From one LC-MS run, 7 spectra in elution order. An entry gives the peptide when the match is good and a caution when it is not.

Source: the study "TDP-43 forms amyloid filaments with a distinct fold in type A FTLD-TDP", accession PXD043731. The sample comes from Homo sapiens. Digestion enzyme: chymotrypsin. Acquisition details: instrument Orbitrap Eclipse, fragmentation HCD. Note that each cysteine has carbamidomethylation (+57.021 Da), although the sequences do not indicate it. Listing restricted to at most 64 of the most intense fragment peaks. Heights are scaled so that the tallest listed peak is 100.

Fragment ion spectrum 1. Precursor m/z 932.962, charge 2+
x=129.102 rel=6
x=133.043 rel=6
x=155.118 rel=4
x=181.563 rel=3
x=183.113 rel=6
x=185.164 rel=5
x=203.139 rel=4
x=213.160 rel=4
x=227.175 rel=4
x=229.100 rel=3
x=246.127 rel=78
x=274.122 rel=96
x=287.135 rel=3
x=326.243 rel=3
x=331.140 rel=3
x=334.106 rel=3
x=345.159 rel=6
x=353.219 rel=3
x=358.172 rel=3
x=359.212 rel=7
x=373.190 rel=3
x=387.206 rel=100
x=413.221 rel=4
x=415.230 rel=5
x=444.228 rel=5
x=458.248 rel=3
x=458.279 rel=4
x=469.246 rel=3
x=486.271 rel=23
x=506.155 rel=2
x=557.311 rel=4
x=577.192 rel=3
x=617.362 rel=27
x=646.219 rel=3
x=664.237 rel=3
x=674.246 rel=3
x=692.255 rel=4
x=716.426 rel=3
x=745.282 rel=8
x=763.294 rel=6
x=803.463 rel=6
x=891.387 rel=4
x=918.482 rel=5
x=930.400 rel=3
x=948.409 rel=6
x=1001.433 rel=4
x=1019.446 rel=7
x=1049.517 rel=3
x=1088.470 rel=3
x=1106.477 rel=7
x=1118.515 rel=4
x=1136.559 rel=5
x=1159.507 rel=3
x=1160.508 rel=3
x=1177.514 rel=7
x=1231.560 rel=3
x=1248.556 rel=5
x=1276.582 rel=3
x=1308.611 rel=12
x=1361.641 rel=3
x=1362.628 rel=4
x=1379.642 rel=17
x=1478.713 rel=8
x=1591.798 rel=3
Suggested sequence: VAGDSMDSVKQSAALCLL (tentative); CIIVMPEKMSSEKVDV (doubtful)
Matched peaks for the leading candidate:
x=129.102 rel=6 assignment=?
x=133.043 rel=6 assignment=Imm-C(cam)
x=155.118 rel=4 assignment=?
x=181.563 rel=3 assignment=?
x=183.113 rel=6 assignment=?
x=185.164 rel=5 assignment=?
x=203.139 rel=4 assignment=?
x=213.160 rel=4 assignment=?
x=227.175 rel=4 assignment=y2-H2O
x=229.100 rel=3 assignment=?
x=246.127 rel=78 assignment=?
x=274.122 rel=96 assignment=?
x=287.135 rel=3 assignment=?
x=326.243 rel=3 assignment=?
x=331.140 rel=3 assignment=?
x=334.106 rel=3 assignment=?
x=345.159 rel=6 assignment=?
x=353.219 rel=3 assignment=?
x=358.172 rel=3 assignment=?
x=359.212 rel=7 assignment=?
x=373.190 rel=3 assignment=?
x=387.206 rel=100 assignment=y3-H2O
x=413.221 rel=4 assignment=?
x=415.230 rel=5 assignment=?
x=444.228 rel=5 assignment=?
x=458.248 rel=3 assignment=?
x=458.279 rel=4 assignment=?
x=469.246 rel=3 assignment=?
x=486.271 rel=23 assignment=?
x=506.155 rel=2 assignment=?
x=557.311 rel=4 assignment=?
x=577.192 rel=3 assignment=?
x=617.362 rel=27 assignment=?
x=646.219 rel=3 assignment=?
x=664.237 rel=3 assignment=?
x=674.246 rel=3 assignment=?
x=692.255 rel=4 assignment=?
x=716.426 rel=3 assignment=?
x=745.282 rel=8 assignment=b8-H2O
x=763.294 rel=6 assignment=b8
x=803.463 rel=6 assignment=?
x=891.387 rel=4 assignment=?
x=918.482 rel=5 assignment=?
x=930.400 rel=3 assignment=?
x=948.409 rel=6 assignment=?
x=1001.433 rel=4 assignment=?
x=1019.446 rel=7 assignment=?
x=1049.517 rel=3 assignment=?
x=1088.470 rel=3 assignment=?
x=1106.477 rel=7 assignment=?
x=1118.515 rel=4 assignment=b11
x=1136.559 rel=5 assignment=?
x=1159.507 rel=3 assignment=?
x=1160.508 rel=3 assignment=?
x=1177.514 rel=7 assignment=?
x=1231.560 rel=3 assignment=?
x=1248.556 rel=5 assignment=?
x=1276.582 rel=3 assignment=b13
x=1308.611 rel=12 assignment=?
x=1361.641 rel=3 assignment=?
x=1362.628 rel=4 assignment=?
x=1379.642 rel=17 assignment=?
x=1478.713 rel=8 assignment=?
x=1591.798 rel=3 assignment=?

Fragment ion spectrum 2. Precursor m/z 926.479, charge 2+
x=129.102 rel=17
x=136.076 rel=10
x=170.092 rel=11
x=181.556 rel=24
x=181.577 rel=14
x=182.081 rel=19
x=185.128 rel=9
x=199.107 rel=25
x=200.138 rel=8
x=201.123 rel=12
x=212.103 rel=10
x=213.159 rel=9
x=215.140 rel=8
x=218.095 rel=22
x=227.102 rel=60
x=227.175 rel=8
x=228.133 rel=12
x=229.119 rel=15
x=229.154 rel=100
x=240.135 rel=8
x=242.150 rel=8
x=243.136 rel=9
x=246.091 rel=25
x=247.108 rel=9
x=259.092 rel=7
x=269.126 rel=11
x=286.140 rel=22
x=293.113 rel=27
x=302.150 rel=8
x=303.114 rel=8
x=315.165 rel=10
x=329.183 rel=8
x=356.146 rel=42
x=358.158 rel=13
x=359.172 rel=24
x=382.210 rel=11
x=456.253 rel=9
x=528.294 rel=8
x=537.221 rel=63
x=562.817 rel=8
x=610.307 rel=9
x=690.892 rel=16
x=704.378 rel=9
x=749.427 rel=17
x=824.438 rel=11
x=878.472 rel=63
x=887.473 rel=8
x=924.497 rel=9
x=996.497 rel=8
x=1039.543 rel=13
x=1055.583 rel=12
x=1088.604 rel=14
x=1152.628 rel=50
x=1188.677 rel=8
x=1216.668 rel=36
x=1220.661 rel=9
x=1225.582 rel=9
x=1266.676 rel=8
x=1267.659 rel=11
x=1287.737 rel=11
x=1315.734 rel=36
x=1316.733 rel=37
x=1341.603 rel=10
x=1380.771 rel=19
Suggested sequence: LALQSVHEPLQVPEEY (fairly confident)
Matched peaks:
x=129.102 rel=17 assignment=?
x=136.076 rel=10 assignment=Imm-Y
x=170.092 rel=11 assignment=?
x=181.556 rel=24 assignment=?
x=181.577 rel=14 assignment=?
x=182.081 rel=19 assignment=y1
x=185.128 rel=9 assignment=b2
x=199.107 rel=25 assignment=?
x=200.138 rel=8 assignment=?
x=201.123 rel=12 assignment=?
x=212.103 rel=10 assignment=?
x=213.159 rel=9 assignment=?
x=215.140 rel=8 assignment=?
x=218.095 rel=22 assignment=?
x=227.102 rel=60 assignment=?
x=227.175 rel=8 assignment=?
x=228.133 rel=12 assignment=?
x=229.119 rel=15 assignment=?
x=229.154 rel=100 assignment=?
x=240.135 rel=8 assignment=?
x=242.150 rel=8 assignment=?
x=243.136 rel=9 assignment=?
x=246.091 rel=25 assignment=?
x=247.108 rel=9 assignment=?
x=259.092 rel=7 assignment=?
x=269.126 rel=11 assignment=?
x=286.140 rel=22 assignment=?
x=293.113 rel=27 assignment=y2-H2O
x=302.150 rel=8 assignment=?
x=303.114 rel=8 assignment=?
x=315.165 rel=10 assignment=int(QSV)
x=329.183 rel=8 assignment=int(LQS)
x=356.146 rel=42 assignment=int(PEE)
x=358.158 rel=13 assignment=?
x=359.172 rel=24 assignment=?
x=382.210 rel=11 assignment=?
x=456.253 rel=9 assignment=?
x=528.294 rel=8 assignment=?
x=537.221 rel=63 assignment=y4
x=562.817 rel=8 assignment=?
x=610.307 rel=9 assignment=?
x=690.892 rel=16 assignment=?
x=704.378 rel=9 assignment=?
x=749.427 rel=17 assignment=b7
x=824.438 rel=11 assignment=?
x=878.472 rel=63 assignment=b8
x=887.473 rel=8 assignment=?
x=924.497 rel=9 assignment=?
x=996.497 rel=8 assignment=?
x=1039.543 rel=13 assignment=?
x=1055.583 rel=12 assignment=?
x=1088.604 rel=14 assignment=b10
x=1152.628 rel=50 assignment=?
x=1188.677 rel=8 assignment=a11
x=1216.668 rel=36 assignment=b11
x=1220.661 rel=9 assignment=?
x=1225.582 rel=9 assignment=?
x=1266.676 rel=8 assignment=?
x=1267.659 rel=11 assignment=?
x=1287.737 rel=11 assignment=a12
x=1315.734 rel=36 assignment=b12
x=1316.733 rel=37 assignment=b12 iso1
x=1341.603 rel=10 assignment=?
x=1380.771 rel=19 assignment=?

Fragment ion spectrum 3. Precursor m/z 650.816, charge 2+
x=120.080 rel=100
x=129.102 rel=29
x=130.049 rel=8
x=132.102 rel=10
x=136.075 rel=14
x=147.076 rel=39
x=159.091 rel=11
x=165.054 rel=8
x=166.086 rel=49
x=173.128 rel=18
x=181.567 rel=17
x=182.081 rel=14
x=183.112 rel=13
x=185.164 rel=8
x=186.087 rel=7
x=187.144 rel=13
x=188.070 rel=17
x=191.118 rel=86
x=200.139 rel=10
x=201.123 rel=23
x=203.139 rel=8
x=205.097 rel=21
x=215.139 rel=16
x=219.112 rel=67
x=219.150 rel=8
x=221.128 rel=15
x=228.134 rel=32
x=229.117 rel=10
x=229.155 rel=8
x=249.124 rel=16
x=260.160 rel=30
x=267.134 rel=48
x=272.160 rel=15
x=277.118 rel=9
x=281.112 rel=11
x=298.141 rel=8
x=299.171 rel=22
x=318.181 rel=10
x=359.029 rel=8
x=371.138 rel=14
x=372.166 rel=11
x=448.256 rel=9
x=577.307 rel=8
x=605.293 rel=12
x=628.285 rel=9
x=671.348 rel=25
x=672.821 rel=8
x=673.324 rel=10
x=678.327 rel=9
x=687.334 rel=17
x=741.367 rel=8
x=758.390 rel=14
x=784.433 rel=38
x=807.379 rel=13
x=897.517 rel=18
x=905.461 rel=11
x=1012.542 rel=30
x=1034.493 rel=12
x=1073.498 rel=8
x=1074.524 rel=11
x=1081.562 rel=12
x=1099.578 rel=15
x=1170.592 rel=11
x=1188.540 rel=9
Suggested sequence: INAMKEAFETF (confident)
Matched peaks:
x=120.080 rel=100 assignment=Imm-F
x=129.102 rel=29 assignment=?
x=130.049 rel=8 assignment=?
x=132.102 rel=10 assignment=?
x=136.075 rel=14 assignment=?
x=147.076 rel=39 assignment=?
x=159.091 rel=11 assignment=?
x=165.054 rel=8 assignment=?
x=166.086 rel=49 assignment=y1
x=173.128 rel=18 assignment=?
x=181.567 rel=17 assignment=?
x=182.081 rel=14 assignment=?
x=183.112 rel=13 assignment=?
x=185.164 rel=8 assignment=?
x=186.087 rel=7 assignment=?
x=187.144 rel=13 assignment=?
x=188.070 rel=17 assignment=?
x=191.118 rel=86 assignment=?
x=200.139 rel=10 assignment=a2
x=201.123 rel=23 assignment=?
x=203.139 rel=8 assignment=?
x=205.097 rel=21 assignment=?
x=215.139 rel=16 assignment=?
x=219.112 rel=67 assignment=?
x=219.150 rel=8 assignment=?
x=221.128 rel=15 assignment=?
x=228.134 rel=32 assignment=b2
x=229.117 rel=10 assignment=?
x=229.155 rel=8 assignment=?
x=249.124 rel=16 assignment=y2-H2O
x=260.160 rel=30 assignment=?
x=267.134 rel=48 assignment=y2
x=272.160 rel=15 assignment=?
x=277.118 rel=9 assignment=?
x=281.112 rel=11 assignment=?
x=298.141 rel=8 assignment=?
x=299.171 rel=22 assignment=b3
x=318.181 rel=10 assignment=?
x=359.029 rel=8 assignment=?
x=371.138 rel=14 assignment=?
x=372.166 rel=11 assignment=?
x=448.256 rel=9 assignment=?
x=577.307 rel=8 assignment=?
x=605.293 rel=12 assignment=?
x=628.285 rel=9 assignment=?
x=671.348 rel=25 assignment=?
x=672.821 rel=8 assignment=?
x=673.324 rel=10 assignment=?
x=678.327 rel=9 assignment=?
x=687.334 rel=17 assignment=?
x=741.367 rel=8 assignment=b7-NH3
x=758.390 rel=14 assignment=b7
x=784.433 rel=38 assignment=?
x=807.379 rel=13 assignment=?
x=897.517 rel=18 assignment=?
x=905.461 rel=11 assignment=b8
x=1012.542 rel=30 assignment=?
x=1034.493 rel=12 assignment=b9
x=1073.498 rel=8 assignment=y9
x=1074.524 rel=11 assignment=?
x=1081.562 rel=12 assignment=?
x=1099.578 rel=15 assignment=?
x=1170.592 rel=11 assignment=?
x=1188.540 rel=9 assignment=?

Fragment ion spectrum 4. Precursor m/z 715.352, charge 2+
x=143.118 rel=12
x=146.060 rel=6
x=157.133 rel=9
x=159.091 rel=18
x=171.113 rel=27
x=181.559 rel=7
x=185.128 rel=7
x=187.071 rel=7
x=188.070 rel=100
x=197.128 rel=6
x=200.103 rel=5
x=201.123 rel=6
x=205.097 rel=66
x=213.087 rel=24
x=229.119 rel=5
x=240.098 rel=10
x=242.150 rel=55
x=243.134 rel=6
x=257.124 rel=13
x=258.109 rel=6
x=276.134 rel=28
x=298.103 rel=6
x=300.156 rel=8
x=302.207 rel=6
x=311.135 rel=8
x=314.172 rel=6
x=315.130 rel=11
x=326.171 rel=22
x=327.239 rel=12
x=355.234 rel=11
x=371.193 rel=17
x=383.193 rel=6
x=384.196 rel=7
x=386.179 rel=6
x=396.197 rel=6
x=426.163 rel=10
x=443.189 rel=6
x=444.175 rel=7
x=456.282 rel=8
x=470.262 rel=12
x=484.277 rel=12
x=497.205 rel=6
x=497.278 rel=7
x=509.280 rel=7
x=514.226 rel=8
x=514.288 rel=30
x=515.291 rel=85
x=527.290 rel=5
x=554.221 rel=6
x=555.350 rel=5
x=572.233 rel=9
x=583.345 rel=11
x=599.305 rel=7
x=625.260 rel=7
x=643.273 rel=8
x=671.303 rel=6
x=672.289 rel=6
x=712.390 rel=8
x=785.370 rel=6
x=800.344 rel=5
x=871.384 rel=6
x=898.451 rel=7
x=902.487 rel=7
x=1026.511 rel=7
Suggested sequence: GLAIEVEGEQQAW (confident)
Matched peaks:
x=143.118 rel=12 assignment=a2
x=146.060 rel=6 assignment=?
x=157.133 rel=9 assignment=?
x=159.091 rel=18 assignment=Imm-W
x=171.113 rel=27 assignment=b2
x=181.559 rel=7 assignment=?
x=185.128 rel=7 assignment=?
x=187.071 rel=7 assignment=?
x=188.070 rel=100 assignment=?
x=197.128 rel=6 assignment=?
x=200.103 rel=5 assignment=?
x=201.123 rel=6 assignment=?
x=205.097 rel=66 assignment=y1
x=213.087 rel=24 assignment=?
x=229.119 rel=5 assignment=?
x=240.098 rel=10 assignment=?
x=242.150 rel=55 assignment=b3
x=243.134 rel=6 assignment=?
x=257.124 rel=13 assignment=?
x=258.109 rel=6 assignment=?
x=276.134 rel=28 assignment=y2
x=298.103 rel=6 assignment=?
x=300.156 rel=8 assignment=?
x=302.207 rel=6 assignment=?
x=311.135 rel=8 assignment=?
x=314.172 rel=6 assignment=int(AIE)
x=315.130 rel=11 assignment=int(GEQ)
x=326.171 rel=22 assignment=?
x=327.239 rel=12 assignment=a4
x=355.234 rel=11 assignment=b4
x=371.193 rel=17 assignment=?
x=383.193 rel=6 assignment=?
x=384.196 rel=7 assignment=?
x=386.179 rel=6 assignment=?
x=396.197 rel=6 assignment=?
x=426.163 rel=10 assignment=?
x=443.189 rel=6 assignment=int(GEQQ)
x=444.175 rel=7 assignment=int(EGEQ)
x=456.282 rel=8 assignment=a5
x=470.262 rel=12 assignment=?
x=484.277 rel=12 assignment=b5
x=497.205 rel=6 assignment=?
x=497.278 rel=7 assignment=?
x=509.280 rel=7 assignment=?
x=514.226 rel=8 assignment=?
x=514.288 rel=30 assignment=?
x=515.291 rel=85 assignment=?
x=527.290 rel=5 assignment=?
x=554.221 rel=6 assignment=?
x=555.350 rel=5 assignment=a6
x=572.233 rel=9 assignment=?
x=583.345 rel=11 assignment=b6
x=599.305 rel=7 assignment=?
x=625.260 rel=7 assignment=?
x=643.273 rel=8 assignment=?
x=671.303 rel=6 assignment=?
x=672.289 rel=6 assignment=?
x=712.390 rel=8 assignment=b7
x=785.370 rel=6 assignment=?
x=800.344 rel=5 assignment=?
x=871.384 rel=6 assignment=?
x=898.451 rel=7 assignment=b9
x=902.487 rel=7 assignment=?
x=1026.511 rel=7 assignment=b10

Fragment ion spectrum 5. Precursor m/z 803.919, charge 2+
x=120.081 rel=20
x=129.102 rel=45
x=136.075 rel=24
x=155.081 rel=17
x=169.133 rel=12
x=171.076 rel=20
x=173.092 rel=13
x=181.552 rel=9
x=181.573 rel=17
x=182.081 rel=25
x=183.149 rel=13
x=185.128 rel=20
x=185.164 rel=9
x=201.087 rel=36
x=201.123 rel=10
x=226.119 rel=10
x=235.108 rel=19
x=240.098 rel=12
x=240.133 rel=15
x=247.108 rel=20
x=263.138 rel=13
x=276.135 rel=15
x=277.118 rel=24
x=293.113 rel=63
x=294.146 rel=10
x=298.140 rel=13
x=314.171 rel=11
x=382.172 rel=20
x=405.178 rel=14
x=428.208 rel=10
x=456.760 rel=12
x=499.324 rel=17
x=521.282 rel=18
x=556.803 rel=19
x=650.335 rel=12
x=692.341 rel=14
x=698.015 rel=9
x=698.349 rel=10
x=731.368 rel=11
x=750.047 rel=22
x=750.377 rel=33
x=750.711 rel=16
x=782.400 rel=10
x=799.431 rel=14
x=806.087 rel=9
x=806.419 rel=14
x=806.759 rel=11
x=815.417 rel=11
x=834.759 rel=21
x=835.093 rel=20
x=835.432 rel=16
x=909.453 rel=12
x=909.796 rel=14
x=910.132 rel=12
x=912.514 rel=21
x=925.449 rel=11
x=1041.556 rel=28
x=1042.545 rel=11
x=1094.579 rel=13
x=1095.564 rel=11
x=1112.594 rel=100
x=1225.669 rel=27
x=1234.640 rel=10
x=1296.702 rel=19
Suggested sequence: KLTGVEGNLEALAEY (confident)
Matched peaks:
x=120.081 rel=20 assignment=?
x=129.102 rel=45 assignment=?
x=136.075 rel=24 assignment=Imm-Y
x=155.081 rel=17 assignment=?
x=169.133 rel=12 assignment=?
x=171.076 rel=20 assignment=?
x=173.092 rel=13 assignment=?
x=181.552 rel=9 assignment=?
x=181.573 rel=17 assignment=?
x=182.081 rel=25 assignment=y1
x=183.149 rel=13 assignment=?
x=185.128 rel=20 assignment=?
x=185.164 rel=9 assignment=?
x=201.087 rel=36 assignment=?
x=201.123 rel=10 assignment=?
x=226.119 rel=10 assignment=?
x=235.108 rel=19 assignment=?
x=240.098 rel=12 assignment=?
x=240.133 rel=15 assignment=?
x=247.108 rel=20 assignment=?
x=263.138 rel=13 assignment=?
x=276.135 rel=15 assignment=?
x=277.118 rel=24 assignment=?
x=293.113 rel=63 assignment=y2-H2O
x=294.146 rel=10 assignment=?
x=298.140 rel=13 assignment=?
x=314.171 rel=11 assignment=int(LEA)
x=382.172 rel=20 assignment=?
x=405.178 rel=14 assignment=?
x=428.208 rel=10 assignment=?
x=456.760 rel=12 assignment=b9²⁺
x=499.324 rel=17 assignment=b5
x=521.282 rel=18 assignment=b10²⁺
x=556.803 rel=19 assignment=b11²⁺
x=650.335 rel=12 assignment=?
x=692.341 rel=14 assignment=?
x=698.015 rel=9 assignment=?
x=698.349 rel=10 assignment=?
x=731.368 rel=11 assignment=?
x=750.047 rel=22 assignment=?
x=750.377 rel=33 assignment=?
x=750.711 rel=16 assignment=?
x=782.400 rel=10 assignment=b8-NH3
x=799.431 rel=14 assignment=b8
x=806.087 rel=9 assignment=?
x=806.419 rel=14 assignment=?
x=806.759 rel=11 assignment=?
x=815.417 rel=11 assignment=?
x=834.759 rel=21 assignment=?
x=835.093 rel=20 assignment=?
x=835.432 rel=16 assignment=?
x=909.453 rel=12 assignment=?
x=909.796 rel=14 assignment=?
x=910.132 rel=12 assignment=?
x=912.514 rel=21 assignment=b9
x=925.449 rel=11 assignment=?
x=1041.556 rel=28 assignment=b10
x=1042.545 rel=11 assignment=?
x=1094.579 rel=13 assignment=b11-H2O
x=1095.564 rel=11 assignment=b11-NH3
x=1112.594 rel=100 assignment=b11
x=1225.669 rel=27 assignment=b12
x=1234.640 rel=10 assignment=?
x=1296.702 rel=19 assignment=b13

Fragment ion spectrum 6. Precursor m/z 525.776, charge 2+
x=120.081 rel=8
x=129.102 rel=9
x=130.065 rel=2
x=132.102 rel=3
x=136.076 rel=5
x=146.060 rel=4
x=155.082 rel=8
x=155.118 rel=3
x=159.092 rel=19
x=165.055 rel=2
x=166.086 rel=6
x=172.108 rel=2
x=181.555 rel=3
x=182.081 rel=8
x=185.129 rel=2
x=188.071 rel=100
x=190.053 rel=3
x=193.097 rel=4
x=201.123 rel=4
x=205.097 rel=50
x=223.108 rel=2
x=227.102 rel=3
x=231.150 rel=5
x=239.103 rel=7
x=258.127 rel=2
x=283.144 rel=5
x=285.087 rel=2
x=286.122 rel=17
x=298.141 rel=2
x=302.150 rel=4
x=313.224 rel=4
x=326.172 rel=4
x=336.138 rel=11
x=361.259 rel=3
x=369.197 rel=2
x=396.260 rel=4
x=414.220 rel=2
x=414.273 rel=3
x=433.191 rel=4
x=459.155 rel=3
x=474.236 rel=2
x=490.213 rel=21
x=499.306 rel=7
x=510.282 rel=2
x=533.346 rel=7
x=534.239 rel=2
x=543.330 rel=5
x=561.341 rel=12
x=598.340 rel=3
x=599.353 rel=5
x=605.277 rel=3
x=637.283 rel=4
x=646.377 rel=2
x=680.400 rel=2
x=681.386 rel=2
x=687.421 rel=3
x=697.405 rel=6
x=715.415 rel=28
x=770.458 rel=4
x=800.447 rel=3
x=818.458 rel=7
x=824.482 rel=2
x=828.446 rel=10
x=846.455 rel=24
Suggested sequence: KIATFPGMW (confident)
Matched peaks:
x=120.081 rel=8 assignment=Imm-F
x=129.102 rel=9 assignment=?
x=130.065 rel=2 assignment=?
x=132.102 rel=3 assignment=?
x=136.076 rel=5 assignment=?
x=146.060 rel=4 assignment=?
x=155.082 rel=8 assignment=int(PG)
x=155.118 rel=3 assignment=?
x=159.092 rel=19 assignment=Imm-W
x=165.055 rel=2 assignment=?
x=166.086 rel=6 assignment=?
x=172.108 rel=2 assignment=?
x=181.555 rel=3 assignment=?
x=182.081 rel=8 assignment=?
x=185.129 rel=2 assignment=int(IA)
x=188.071 rel=100 assignment=?
x=190.053 rel=3 assignment=?
x=193.097 rel=4 assignment=?
x=201.123 rel=4 assignment=?
x=205.097 rel=50 assignment=y1
x=223.108 rel=2 assignment=?
x=227.102 rel=3 assignment=?
x=231.150 rel=5 assignment=?
x=239.103 rel=7 assignment=?
x=258.127 rel=2 assignment=?
x=283.144 rel=5 assignment=?
x=285.087 rel=2 assignment=?
x=286.122 rel=17 assignment=int(PGM)
x=298.141 rel=2 assignment=?
x=302.150 rel=4 assignment=int(FPG)
x=313.224 rel=4 assignment=b3
x=326.172 rel=4 assignment=?
x=336.138 rel=11 assignment=y2
x=361.259 rel=3 assignment=?
x=369.197 rel=2 assignment=?
x=396.260 rel=4 assignment=b4-H2O
x=414.220 rel=2 assignment=?
x=414.273 rel=3 assignment=b4
x=433.191 rel=4 assignment=int(FPGM)
x=459.155 rel=3 assignment=?
x=474.236 rel=2 assignment=?
x=490.213 rel=21 assignment=y4
x=499.306 rel=7 assignment=?
x=510.282 rel=2 assignment=?
x=533.346 rel=7 assignment=a5
x=534.239 rel=2 assignment=?
x=543.330 rel=5 assignment=b5-H2O
x=561.341 rel=12 assignment=b5
x=598.340 rel=3 assignment=?
x=599.353 rel=5 assignment=?
x=605.277 rel=3 assignment=?
x=637.283 rel=4 assignment=y5
x=646.377 rel=2 assignment=?
x=680.400 rel=2 assignment=?
x=681.386 rel=2 assignment=?
x=687.421 rel=3 assignment=a7
x=697.405 rel=6 assignment=b7-H2O
x=715.415 rel=28 assignment=b7
x=770.458 rel=4 assignment=?
x=800.447 rel=3 assignment=?
x=818.458 rel=7 assignment=a8
x=824.482 rel=2 assignment=?
x=828.446 rel=10 assignment=b8-H2O
x=846.455 rel=24 assignment=b8

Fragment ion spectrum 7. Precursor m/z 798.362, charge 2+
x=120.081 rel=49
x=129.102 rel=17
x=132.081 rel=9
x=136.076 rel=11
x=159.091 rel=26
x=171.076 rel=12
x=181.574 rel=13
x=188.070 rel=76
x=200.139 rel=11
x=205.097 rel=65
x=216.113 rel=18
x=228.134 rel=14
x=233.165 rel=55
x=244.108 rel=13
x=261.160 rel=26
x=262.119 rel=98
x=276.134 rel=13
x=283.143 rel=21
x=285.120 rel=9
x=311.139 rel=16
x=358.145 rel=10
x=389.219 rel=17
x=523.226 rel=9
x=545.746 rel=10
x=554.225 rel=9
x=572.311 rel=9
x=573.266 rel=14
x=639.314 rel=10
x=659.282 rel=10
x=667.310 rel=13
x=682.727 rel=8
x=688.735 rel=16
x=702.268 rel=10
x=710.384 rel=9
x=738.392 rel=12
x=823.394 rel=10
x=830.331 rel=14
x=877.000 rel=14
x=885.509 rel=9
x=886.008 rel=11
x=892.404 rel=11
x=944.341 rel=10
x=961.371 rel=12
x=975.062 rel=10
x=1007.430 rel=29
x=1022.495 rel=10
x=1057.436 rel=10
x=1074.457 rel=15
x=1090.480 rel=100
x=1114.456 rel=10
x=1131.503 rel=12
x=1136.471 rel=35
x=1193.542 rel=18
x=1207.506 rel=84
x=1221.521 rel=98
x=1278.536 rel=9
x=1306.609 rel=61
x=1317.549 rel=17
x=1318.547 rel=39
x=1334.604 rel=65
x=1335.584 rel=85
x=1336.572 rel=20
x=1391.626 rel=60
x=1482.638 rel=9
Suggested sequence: LFQAEDRDDMLGW (confident)
Matched peaks:
x=120.081 rel=49 assignment=Imm-F
x=129.102 rel=17 assignment=?
x=132.081 rel=9 assignment=?
x=136.076 rel=11 assignment=?
x=159.091 rel=26 assignment=Imm-W
x=171.076 rel=12 assignment=?
x=181.574 rel=13 assignment=?
x=188.070 rel=76 assignment=?
x=200.139 rel=11 assignment=?
x=205.097 rel=65 assignment=y1
x=216.113 rel=18 assignment=?
x=228.134 rel=14 assignment=?
x=233.165 rel=55 assignment=a2
x=244.108 rel=13 assignment=y2-H2O
x=261.160 rel=26 assignment=b2
x=262.119 rel=98 assignment=y2
x=276.134 rel=13 assignment=int(FQ)
x=283.143 rel=21 assignment=?
x=285.120 rel=9 assignment=?
x=311.139 rel=16 assignment=?
x=358.145 rel=10 assignment=?
x=389.219 rel=17 assignment=b3
x=523.226 rel=9 assignment=?
x=545.746 rel=10 assignment=b9²⁺
x=554.225 rel=9 assignment=?
x=572.311 rel=9 assignment=?
x=573.266 rel=14 assignment=?
x=639.314 rel=10 assignment=?
x=659.282 rel=10 assignment=?
x=667.310 rel=13 assignment=?
x=682.727 rel=8 assignment=?
x=688.735 rel=16 assignment=?
x=702.268 rel=10 assignment=?
x=710.384 rel=9 assignment=?
x=738.392 rel=12 assignment=?
x=823.394 rel=10 assignment=?
x=830.331 rel=14 assignment=?
x=877.000 rel=14 assignment=?
x=885.509 rel=9 assignment=?
x=886.008 rel=11 assignment=?
x=892.404 rel=11 assignment=y7
x=944.341 rel=10 assignment=?
x=961.371 rel=12 assignment=?
x=975.062 rel=10 assignment=?
x=1007.430 rel=29 assignment=y8
x=1022.495 rel=10 assignment=?
x=1057.436 rel=10 assignment=?
x=1074.457 rel=15 assignment=?
x=1090.480 rel=100 assignment=b9
x=1114.456 rel=10 assignment=?
x=1131.503 rel=12 assignment=?
x=1136.471 rel=35 assignment=y9
x=1193.542 rel=18 assignment=?
x=1207.506 rel=84 assignment=y10
x=1221.521 rel=98 assignment=b10
x=1278.536 rel=9 assignment=?
x=1306.609 rel=61 assignment=a11
x=1317.549 rel=17 assignment=y11-H2O
x=1318.547 rel=39 assignment=y11-NH3
x=1334.604 rel=65 assignment=b11
x=1335.584 rel=85 assignment=?
x=1336.572 rel=20 assignment=?
x=1391.626 rel=60 assignment=b12
x=1482.638 rel=9 assignment=y12